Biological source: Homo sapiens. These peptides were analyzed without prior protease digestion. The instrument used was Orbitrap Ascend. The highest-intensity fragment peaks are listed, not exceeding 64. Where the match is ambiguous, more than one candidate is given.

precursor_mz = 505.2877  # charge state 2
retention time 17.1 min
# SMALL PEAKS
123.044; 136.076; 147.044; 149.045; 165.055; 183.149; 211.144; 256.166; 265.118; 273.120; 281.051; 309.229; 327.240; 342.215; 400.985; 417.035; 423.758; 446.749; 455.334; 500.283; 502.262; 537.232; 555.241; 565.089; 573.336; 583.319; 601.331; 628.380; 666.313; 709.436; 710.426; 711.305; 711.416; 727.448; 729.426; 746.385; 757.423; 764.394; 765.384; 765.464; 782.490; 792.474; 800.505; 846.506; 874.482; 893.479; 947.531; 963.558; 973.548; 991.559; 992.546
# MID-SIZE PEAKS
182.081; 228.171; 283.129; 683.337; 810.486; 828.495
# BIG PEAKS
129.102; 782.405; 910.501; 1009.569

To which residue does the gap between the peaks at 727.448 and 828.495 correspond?
The separation is 101.047, consistent with threonine (T) at residue mass 101.048.

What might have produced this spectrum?
1. VKVKNGTTY (confidence 0.99)

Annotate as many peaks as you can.
imm(Y) = 136.076; y1 = 182.081; b2-NH3 = 211.144; b2 = 228.171; y2-H2O = 265.118; int. NGT = 273.120; y2 = 283.129; b3-H2O = 309.229; b3 = 327.240; int. VKN = 342.215; y8-H2O(2+) = 446.749; b4 = 455.334; y5-H2O = 537.232; y5 = 555.241; y6-NH3 = 666.313; y6 = 683.337; b7-H2O = 709.436; b7-NH3 = 710.426; b7 = 727.448; y7-H2O = 764.394; y7-NH3 = 765.384; y7 = 782.405; a8 = 800.505; b8-H2O = 810.486; b8 = 828.495; y8-NH3 = 893.479; y8 = 910.501; p = 1009.569

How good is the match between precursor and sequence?
From the calculated m/z, 505.2875, an error of +0.4 ppm follows.